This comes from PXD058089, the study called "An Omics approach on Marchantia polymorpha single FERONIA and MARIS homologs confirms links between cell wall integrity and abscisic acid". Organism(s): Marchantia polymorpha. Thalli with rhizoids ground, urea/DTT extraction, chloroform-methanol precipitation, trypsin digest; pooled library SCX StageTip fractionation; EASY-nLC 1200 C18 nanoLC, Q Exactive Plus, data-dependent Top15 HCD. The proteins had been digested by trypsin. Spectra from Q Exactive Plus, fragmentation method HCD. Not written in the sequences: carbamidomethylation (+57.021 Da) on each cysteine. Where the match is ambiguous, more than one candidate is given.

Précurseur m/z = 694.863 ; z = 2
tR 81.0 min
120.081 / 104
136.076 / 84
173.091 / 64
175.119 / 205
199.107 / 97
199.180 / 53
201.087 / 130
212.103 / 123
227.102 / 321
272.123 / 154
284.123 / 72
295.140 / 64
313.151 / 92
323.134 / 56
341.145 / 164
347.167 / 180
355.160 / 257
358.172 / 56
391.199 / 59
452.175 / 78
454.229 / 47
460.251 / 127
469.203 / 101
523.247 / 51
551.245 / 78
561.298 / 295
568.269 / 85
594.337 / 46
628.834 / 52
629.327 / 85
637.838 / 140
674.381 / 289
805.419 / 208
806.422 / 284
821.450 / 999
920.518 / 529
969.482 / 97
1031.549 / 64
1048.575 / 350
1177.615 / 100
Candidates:
1) GGPEQVFLTIGDR | 99%
Elemental formula: C61H97N17O20
Calculated mass: 1387.7096 Da
Cleavages seen: 10 of 12
Neutral mass: 1387.711 Da
Peak annotations:
imm(F) 120.081
y(1) 175.119
internal PE-CO 199.107
b(3) 212.103
internal PE 227.102
internal GPE 284.123
a(4) 313.151
b(4)-H2O 323.134
b(4) 341.145
y(3) 347.167
internal PEQ 355.160
b(5)-NH3 452.175
internal PEQV 454.229
y(4) 460.251
b(5) 469.203
b(6)-NH3 551.245
y(5) 561.298
b(6) 568.269
y(11)-H2O++ 628.834
y(11)-NH3++ 629.327
y(11)++ 637.838
y(6) 674.381
y(7) 821.450
y(8) 920.518
y(9)-NH3 1031.549
y(9) 1048.575
y(10) 1177.615